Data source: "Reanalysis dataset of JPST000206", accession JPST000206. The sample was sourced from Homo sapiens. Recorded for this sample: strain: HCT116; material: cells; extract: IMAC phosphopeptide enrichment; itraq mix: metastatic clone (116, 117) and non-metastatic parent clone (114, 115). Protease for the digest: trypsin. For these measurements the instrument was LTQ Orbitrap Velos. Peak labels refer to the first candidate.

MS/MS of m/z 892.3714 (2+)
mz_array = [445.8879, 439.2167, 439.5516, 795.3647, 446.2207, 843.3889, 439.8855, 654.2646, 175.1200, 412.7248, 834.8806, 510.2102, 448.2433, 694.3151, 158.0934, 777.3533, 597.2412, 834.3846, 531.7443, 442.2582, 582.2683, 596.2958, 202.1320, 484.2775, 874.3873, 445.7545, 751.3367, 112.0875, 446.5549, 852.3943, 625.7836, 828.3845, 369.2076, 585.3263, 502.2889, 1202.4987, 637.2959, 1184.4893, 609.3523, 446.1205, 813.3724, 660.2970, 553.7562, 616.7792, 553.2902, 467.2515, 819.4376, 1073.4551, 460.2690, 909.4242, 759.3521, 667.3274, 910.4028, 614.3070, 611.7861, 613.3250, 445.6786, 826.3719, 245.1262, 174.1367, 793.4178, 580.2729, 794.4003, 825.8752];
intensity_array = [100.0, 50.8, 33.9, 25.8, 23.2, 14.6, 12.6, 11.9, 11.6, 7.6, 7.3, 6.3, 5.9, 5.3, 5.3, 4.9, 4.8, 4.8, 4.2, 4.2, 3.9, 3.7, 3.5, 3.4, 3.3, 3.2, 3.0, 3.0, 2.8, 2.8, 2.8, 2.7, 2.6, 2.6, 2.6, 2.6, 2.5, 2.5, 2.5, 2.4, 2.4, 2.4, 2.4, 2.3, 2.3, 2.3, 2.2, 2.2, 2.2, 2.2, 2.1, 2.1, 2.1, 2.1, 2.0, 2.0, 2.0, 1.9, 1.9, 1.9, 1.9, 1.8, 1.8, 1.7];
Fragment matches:
| m/z | ion |
|---|---|
| 112.09 | imm. R-NH3 |
| 158.09 | y1-NH3 |
| 174.14 | a1 |
| 175.12 | y1 |
| 202.13 | b1 |
| 245.13 | y2-NH3 |
| 484.28 | b4-H3PO4 |
| 553.76 | b10-H3PO4++ |
| 580.27 | y6 |
| 613.33 | b5-H3PO4 |
| 625.78 | b12-H3PO4++ |
| 637.30 | y7 |
| 694.32 | y8 |
| 777.35 | y9-H2O |
| 795.36 | y9 |
| 843.39 | precursor-H3PO4++ |
| 910.40 | y10 |
| 1073.46 | y11 |
| 1184.49 | y12-H2O |
| 1202.50 | y12 |
ID: [+144.1021]-GGS[+79.9663]REYDTGGGSSSSR
Probability: 85%
Other candidates: [+144.1021]-GGSREYDT[+79.9663]GGGSSSSR 15%
These differ only in where the modification sits.
PTMs: an iTRAQ 4-plex tag on the N-terminus and phosphorylation on S3 | Chemical formula: C63[13C]3H107N23[15N]O32P | Theoretical neutral mass: 1782.7292 Da | Mass error: -0.5 ppm | Matched intensity: 23% | Protein match: RNA-binding protein 15 (RBM15, Q96T37) | Measured neutral mass: 1782.728 Da